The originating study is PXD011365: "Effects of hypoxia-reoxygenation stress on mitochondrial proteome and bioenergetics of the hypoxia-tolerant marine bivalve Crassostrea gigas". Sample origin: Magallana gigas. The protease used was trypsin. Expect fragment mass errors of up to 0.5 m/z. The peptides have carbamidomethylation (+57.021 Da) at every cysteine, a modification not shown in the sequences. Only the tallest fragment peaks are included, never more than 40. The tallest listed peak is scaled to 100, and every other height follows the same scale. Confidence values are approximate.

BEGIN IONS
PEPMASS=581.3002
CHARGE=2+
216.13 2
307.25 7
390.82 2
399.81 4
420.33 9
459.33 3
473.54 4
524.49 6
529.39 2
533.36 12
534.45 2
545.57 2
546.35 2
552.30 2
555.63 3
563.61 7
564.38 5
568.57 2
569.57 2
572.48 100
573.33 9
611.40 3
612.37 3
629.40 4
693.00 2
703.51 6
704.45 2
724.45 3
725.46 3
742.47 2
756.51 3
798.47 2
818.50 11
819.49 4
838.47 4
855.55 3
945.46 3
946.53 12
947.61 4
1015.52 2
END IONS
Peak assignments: b2 216.13 | y2 307.25 | y3 420.33 | b4 459.33 | y9²⁺ 524.49 | y4 533.36 | y4 isotope 534.45 | p-H2O²⁺ 572.48 | b6-H2O 611.40 | b6 629.40 | y6 703.51 | y6 isotope 704.45 | b7-H2O 724.45 | b7-NH3 725.46 | b7 742.47 | y7 818.50 | y7 isotope 819.49 | b8-NH3 838.47 | b8 855.55 | y8 946.53 | y8 isotope 947.61 | b9 1015.52
Shortlist:
- NTQDGILLCK, 0.99
Mods: only the fixed ones
Monoisotopic mass: 1160.5860 Da
Matched intensity: 78%
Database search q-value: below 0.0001
Order not shown by the fragments: G5-I6